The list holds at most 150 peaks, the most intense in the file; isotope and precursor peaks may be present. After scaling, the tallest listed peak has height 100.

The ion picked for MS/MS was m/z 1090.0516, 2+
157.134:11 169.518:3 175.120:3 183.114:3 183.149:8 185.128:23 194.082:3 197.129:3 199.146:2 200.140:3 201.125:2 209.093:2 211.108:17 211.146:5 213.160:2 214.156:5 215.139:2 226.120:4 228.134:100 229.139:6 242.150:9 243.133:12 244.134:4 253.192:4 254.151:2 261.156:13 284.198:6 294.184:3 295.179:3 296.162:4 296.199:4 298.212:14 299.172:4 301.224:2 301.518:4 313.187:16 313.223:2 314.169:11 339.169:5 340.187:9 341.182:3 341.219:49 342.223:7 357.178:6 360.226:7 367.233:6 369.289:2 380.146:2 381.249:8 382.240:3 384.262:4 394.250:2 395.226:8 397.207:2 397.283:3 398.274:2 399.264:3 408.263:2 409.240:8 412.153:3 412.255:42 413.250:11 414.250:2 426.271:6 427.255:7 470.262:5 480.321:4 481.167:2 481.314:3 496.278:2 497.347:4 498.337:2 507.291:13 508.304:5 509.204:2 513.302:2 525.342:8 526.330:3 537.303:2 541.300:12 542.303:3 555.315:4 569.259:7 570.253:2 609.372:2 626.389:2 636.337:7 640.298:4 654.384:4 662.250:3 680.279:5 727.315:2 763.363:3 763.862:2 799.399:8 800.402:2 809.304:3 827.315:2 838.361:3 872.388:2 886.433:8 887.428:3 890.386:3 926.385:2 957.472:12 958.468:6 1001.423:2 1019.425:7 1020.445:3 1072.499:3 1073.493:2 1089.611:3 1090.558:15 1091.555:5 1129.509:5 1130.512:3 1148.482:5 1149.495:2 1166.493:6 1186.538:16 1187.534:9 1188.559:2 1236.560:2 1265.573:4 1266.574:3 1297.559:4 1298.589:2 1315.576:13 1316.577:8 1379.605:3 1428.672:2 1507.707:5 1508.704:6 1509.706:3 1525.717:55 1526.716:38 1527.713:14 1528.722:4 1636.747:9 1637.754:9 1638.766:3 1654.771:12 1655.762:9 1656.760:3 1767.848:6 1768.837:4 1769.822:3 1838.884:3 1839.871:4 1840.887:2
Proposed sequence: VQIAIEPIEGGDASYEFVNK
Estimated probability: 99%
Competing matches: nothing close
PTMs: none | Error: +1.9 ppm | Backbone bonds with an ion: 17 of 19 | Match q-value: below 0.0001 | Protein's organism: Streptomyces peucetius | Measured neutral mass: 2178.089 Da | Stretches of unproven order: V1-Q2, N19-K20
Assigned peaks:
mz,ion
228.134,b2
1525.717,y14
341.219,b3
412.255,b4
1526.716,y14 13C
185.128,IA internal
211.108,b2-NH3
1186.538,y11
313.187,QIA internal
298.212,IAI internal
1527.713,y14 13C2
507.291,y4
1315.576,y12
261.156,y2
243.133,IE internal
957.472,y8
1654.771,y15
314.169,AIE internal
157.134,IA-CO internal
1655.762,y15 13C
1636.747,y15-H2O
242.150,QI internal
1637.754,y15-H2O 13C
1187.534,y11 13C
340.187,IEP internal
395.226,b4-NH3
886.433,y7
1316.577,y12 13C
525.342,b5
183.149,PI-CO internal
799.399,y6
569.259,PIEGGD internal
427.255,IAIE internal
636.337,y5
360.226,y3
342.223,b3 13C
426.271,QIAI internal
229.139,b2 13C
958.468,y8 13C
1508.704,y14-NH3
1767.848,y16
357.178,IEGG internal
1129.509,y10
211.146,PI internal
214.156,QI-CO internal
1507.707,y14-H2O
1768.837,y16 13C
654.384,b6
384.262,a4
296.162,AIE-H2O internal
497.347,a5
1528.722,y14 13C3
244.134,IE internal 13C
1297.559,y12-H2O
1656.760,y15 13C2
1838.884,y17
1638.766,y15-H2O 13C2
1509.706,y14-NH3 13C
1130.512,y10 13C
763.363,y14 2+
1072.499,y9
200.140,a2
1073.493,y9 13C
215.139,IE-CO internal
800.402,y6 13C
763.862,y14 2+ 13C
394.250,b4-H2O
626.389,a6
313.223,a3
397.207,PIEG internal
380.146,SYE internal
1428.672,y13

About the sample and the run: Origin (species): Streptomyces peucetius subsp. caesius. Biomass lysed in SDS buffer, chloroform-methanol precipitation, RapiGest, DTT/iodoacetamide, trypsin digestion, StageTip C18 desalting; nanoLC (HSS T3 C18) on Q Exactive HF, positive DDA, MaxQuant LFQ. Digestion protease: trypsin. Peptides were fragmented with HCD and the spectra were recorded on Q Exactive HF.